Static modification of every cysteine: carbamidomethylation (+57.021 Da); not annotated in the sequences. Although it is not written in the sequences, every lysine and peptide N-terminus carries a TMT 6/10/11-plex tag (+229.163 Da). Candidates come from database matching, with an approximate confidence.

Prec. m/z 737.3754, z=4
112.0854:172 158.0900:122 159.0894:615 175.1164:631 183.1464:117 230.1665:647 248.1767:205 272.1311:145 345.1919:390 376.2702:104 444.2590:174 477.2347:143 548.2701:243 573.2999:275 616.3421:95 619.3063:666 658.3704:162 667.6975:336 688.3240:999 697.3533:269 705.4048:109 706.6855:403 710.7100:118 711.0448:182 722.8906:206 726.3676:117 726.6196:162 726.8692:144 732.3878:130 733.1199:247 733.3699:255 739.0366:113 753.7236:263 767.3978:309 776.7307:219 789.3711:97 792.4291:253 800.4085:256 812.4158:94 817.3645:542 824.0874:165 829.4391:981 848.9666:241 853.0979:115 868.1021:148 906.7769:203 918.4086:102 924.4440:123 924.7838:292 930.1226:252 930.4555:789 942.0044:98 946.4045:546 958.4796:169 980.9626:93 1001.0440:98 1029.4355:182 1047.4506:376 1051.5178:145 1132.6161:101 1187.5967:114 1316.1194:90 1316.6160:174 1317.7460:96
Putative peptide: DVEDEETWIREKEPIAASTNR
P(correct): 0.99
Mods: only the fixed ones; Molecular formula: C121[13C]8H206N32[15N]2O44; Theoretical neutral mass: 2945.5136 Da; Precursor mass error: -13.9 ppm; Bonds covered: 17 of 20; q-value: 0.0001; Protein's organism: Mus musculus; Order not fixed by the main ion series: W8-R10, T19-N20
Annotation: 112.0854 Imm-R-NH3, 158.0900 y1-NH3, 159.0894 Imm-W, 175.1164 y1, 230.1665 intact tag, 272.1311 y2-NH3, 345.1919 b1, 444.2590 b2, 477.2347 y4, 548.2701 y5, 573.2999 b3, 616.3421 EKE internal, 619.3063 y6, 658.3704 y10 2+, 667.6975 y15 3+, 688.3240 b4, 706.6855 b13 3+, 710.7100 y16 3+, 711.0448 y16 3+ 13C, 722.8906 y11 2+, 732.3878 y7, 733.1199 precursor-NH3 4+, 733.3699 precursor-NH3 4+ 13C, 739.0366 b14 3+, 753.7236 y17 3+, 776.7307 b15 3+, 789.3711 a5, 792.4291 y12-NH3 2+, 800.4085 b16 3+, 812.4158 y8-NH3, 817.3645 b5, 824.0874 b17 3+, 829.4391 y8, 848.9666 y13-NH3 2+, 853.0979 b18 3+, 868.1021 y20 3+, 918.4086 a6, 942.0044 y14-NH3 2+, 946.4045 b6, 958.4796 y9, 1001.0440 y15 2+, 1029.4355 b7-H2O, 1047.4506 b7, 1187.5967 y18 2+

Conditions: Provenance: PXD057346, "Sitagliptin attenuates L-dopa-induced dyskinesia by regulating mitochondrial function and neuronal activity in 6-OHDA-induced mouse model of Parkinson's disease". The sample was prepared from Mus musculus. The sample: run type: fraction series; material: striatum; mixed conditions: vehicle + L-dopa and sitagliptin + L-dopa; fraction: fraction 01. Enzyme used for proteolysis: trypsin. Instrument = Orbitrap Exploris 240; fragmentation = HCD.